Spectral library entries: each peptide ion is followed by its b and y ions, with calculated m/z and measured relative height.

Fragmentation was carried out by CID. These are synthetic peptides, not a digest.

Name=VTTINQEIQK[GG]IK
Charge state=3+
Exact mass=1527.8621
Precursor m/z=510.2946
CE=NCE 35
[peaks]
m/z=872.52, I=1 = y6
m/z=786.40, I=6 = b7
m/z=743.48, I=7 = y5
m/z=715.40, I=20 = y11(2+)
m/z=691.89, I=1 = b11(2+)
m/z=664.88, I=100 = y10(2+)
m/z=657.36, I=3 = b6
m/z=635.34, I=2 = b10(2+)
m/z=630.39, I=23 = y4
m/z=614.36, I=9 = y9(2+)
m/z=557.81, I=8 = y8(2+)
m/z=529.30, I=1 = b5
m/z=502.33, I=8 = y3
m/z=500.79, I=2 = y7(2+)
m/z=436.76, I=2 = y6(2+)
m/z=415.26, I=1 = b4
m/z=372.24, I=6 = y5(2+)
m/z=315.70, I=1 = y4(2+)
m/z=260.20, I=3 = y2
m/z=201.12, I=10 = b2

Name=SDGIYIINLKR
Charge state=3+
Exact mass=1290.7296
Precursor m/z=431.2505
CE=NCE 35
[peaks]
m/z=649.32, I=1 = b6
m/z=643.42, I=6 = y5
m/z=602.86, I=25 = y10(2+)
m/z=545.34, I=25 = y9(2+)
m/z=536.24, I=2 = b5
m/z=530.34, I=4 = y4
m/z=516.83, I=22 = y8(2+)
m/z=460.29, I=100 = y7(2+)
m/z=416.30, I=5 = y3
m/z=378.76, I=15 = y6(2+)
m/z=373.17, I=6 = b4
m/z=322.22, I=8 = y5(2+)
m/z=303.21, I=2 = y2
m/z=265.67, I=1 = y4(2+)
m/z=260.09, I=3 = b3
m/z=203.07, I=4 = b2
m/z=175.12, I=2 = y1

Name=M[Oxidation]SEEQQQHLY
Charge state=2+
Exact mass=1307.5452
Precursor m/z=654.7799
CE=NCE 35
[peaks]
m/z=1161.52, I=8 = y9
m/z=1127.48, I=2 = b9
m/z=1074.49, I=34 = y8
m/z=1014.39, I=16 = b8
m/z=945.44, I=63 = y7
m/z=877.34, I=22 = b7
m/z=816.40, I=47 = y6
m/z=749.28, I=20 = b6
m/z=688.34, I=49 = y5
m/z=621.22, I=28 = b5
m/z=581.26, I=4 = y9(2+)
m/z=564.24, I=100 = b9(2+)
m/z=560.28, I=39 = y4
m/z=537.75, I=9 = y8(2+)
m/z=507.70, I=63 = b8(2+)
m/z=493.16, I=34 = b4
m/z=473.22, I=4 = y7(2+)
m/z=432.22, I=58 = y3
m/z=408.70, I=2 = y6(2+)
m/z=364.12, I=32 = b3
m/z=295.17, I=14 = y2
m/z=235.07, I=26 = b2

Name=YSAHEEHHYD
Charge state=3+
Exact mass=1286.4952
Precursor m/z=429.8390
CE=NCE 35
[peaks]
m/z=829.31, I=1 = y6
m/z=588.24, I=1 = b5
m/z=577.74, I=5 = b9(2+)
m/z=571.23, I=2 = y4
m/z=562.72, I=100 = y9(2+)
m/z=519.21, I=55 = y8(2+)
m/z=496.20, I=14 = b8(2+)
m/z=483.69, I=9 = y7(2+)
m/z=415.16, I=3 = y6(2+)
m/z=350.64, I=3 = y5(2+)
m/z=297.11, I=6 = y2
m/z=286.12, I=1 = y4(2+)
m/z=251.10, I=6 = b2
m/z=134.04, I=1 = y1

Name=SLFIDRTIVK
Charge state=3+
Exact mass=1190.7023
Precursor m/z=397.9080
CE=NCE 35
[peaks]
m/z=552.84, I=1 = y9(2+)
m/z=496.30, I=100 = y8(2+)
m/z=422.77, I=7 = y7(2+)
m/z=348.19, I=1 = b3
m/z=201.12, I=9 = b2

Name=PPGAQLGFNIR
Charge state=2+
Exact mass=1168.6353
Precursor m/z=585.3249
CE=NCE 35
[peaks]
m/z=1072.59, I=10 = y10
m/z=995.53, I=4 = b10
m/z=975.54, I=14 = y9
m/z=918.52, I=4 = y8
m/z=882.45, I=3 = b9
m/z=847.48, I=9 = y7
m/z=768.40, I=3 = b8
m/z=719.42, I=15 = y6
m/z=606.34, I=24 = y5
m/z=564.31, I=6 = b6
m/z=549.31, I=6 = y4
m/z=536.80, I=100 = y10(2+)
m/z=451.23, I=3 = b5
m/z=402.25, I=3 = y3
m/z=323.17, I=4 = b4
m/z=288.20, I=2 = y2
m/z=195.11, I=1 = b2
m/z=175.12, I=2 = y1

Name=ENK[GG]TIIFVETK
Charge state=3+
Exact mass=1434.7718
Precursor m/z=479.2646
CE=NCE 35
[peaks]
m/z=849.51, I=2 = y7
m/z=813.45, I=6 = b6
m/z=736.42, I=39 = y6
m/z=700.36, I=14 = b5
m/z=653.87, I=1 = y10(2+)
m/z=645.34, I=3 = b10(2+)
m/z=623.34, I=100 = y5
m/z=596.85, I=5 = y9(2+)
m/z=594.82, I=5 = b9(2+)
m/z=587.28, I=4 = b4
m/z=530.30, I=3 = b8(2+)
m/z=486.23, I=1 = b3
m/z=425.26, I=8 = y7(2+)
m/z=407.23, I=33 = b6(2+)
m/z=377.20, I=13 = y3
m/z=368.72, I=53 = y6(2+)
m/z=350.68, I=11 = b5(2+)
m/z=312.17, I=36 = y5(2+)
m/z=248.16, I=20 = y2
m/z=244.09, I=1 = b2
m/z=243.62, I=2 = b3(2+)
m/z=238.64, I=1 = y4(2+)
m/z=147.11, I=1 = y1

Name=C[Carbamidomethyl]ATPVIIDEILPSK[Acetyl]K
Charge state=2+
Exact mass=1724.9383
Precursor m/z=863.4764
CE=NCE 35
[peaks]
m/z=1579.84, I=8 = b14
m/z=1494.88, I=6 = y13
m/z=1409.73, I=1 = b13
m/z=1393.83, I=54 = y12
m/z=1322.70, I=2 = b12
m/z=1296.78, I=2 = y11
m/z=1225.65, I=64 = b11
m/z=1197.71, I=24 = y10
m/z=1112.57, I=20 = b10
m/z=1084.62, I=36 = y9
m/z=999.48, I=9 = b9
m/z=971.54, I=25 = y8
m/z=856.51, I=4 = y7
m/z=790.42, I=2 = b14(2+)
m/z=783.46, I=2 = y14(2+)
m/z=755.41, I=10 = b7
m/z=747.94, I=13 = y13(2+)
m/z=727.47, I=9 = y6
m/z=697.42, I=22 = y12(2+)
m/z=642.33, I=9 = b6
m/z=614.39, I=25 = y5
m/z=599.36, I=1 = y10(2+)
m/z=529.24, I=4 = b5
m/z=501.30, I=100 = y4
m/z=404.25, I=3 = y3
m/z=333.12, I=13 = b3
m/z=317.22, I=3 = y2

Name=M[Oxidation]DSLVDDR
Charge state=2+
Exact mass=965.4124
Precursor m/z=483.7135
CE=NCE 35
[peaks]
m/z=819.38, I=11 = y7
m/z=792.31, I=5 = b7
m/z=704.36, I=70 = y6
m/z=677.28, I=32 = b6
m/z=617.33, I=58 = y5
m/z=562.25, I=30 = b5
m/z=504.24, I=100 = y4
m/z=463.19, I=20 = b4
m/z=405.17, I=93 = y3
m/z=350.10, I=24 = b3
m/z=290.15, I=72 = y2
m/z=263.07, I=68 = b2
m/z=175.12, I=11 = y1

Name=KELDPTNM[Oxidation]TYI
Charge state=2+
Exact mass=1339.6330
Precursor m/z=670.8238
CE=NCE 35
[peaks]
m/z=1209.55, I=3 = b10
m/z=1046.48, I=9 = b9
m/z=970.42, I=7 = y8
m/z=945.43, I=4 = b8
m/z=855.39, I=20 = y7
m/z=798.40, I=3 = b7
m/z=684.36, I=3 = b6
m/z=657.29, I=2 = y5
m/z=605.28, I=100 = b10(2+)
m/z=583.31, I=4 = b5
m/z=543.25, I=4 = y4
m/z=523.74, I=4 = b9(2+)
m/z=486.26, I=27 = b4
m/z=396.21, I=1 = y3
m/z=371.23, I=7 = b3
m/z=295.17, I=7 = y2
m/z=258.14, I=2 = b2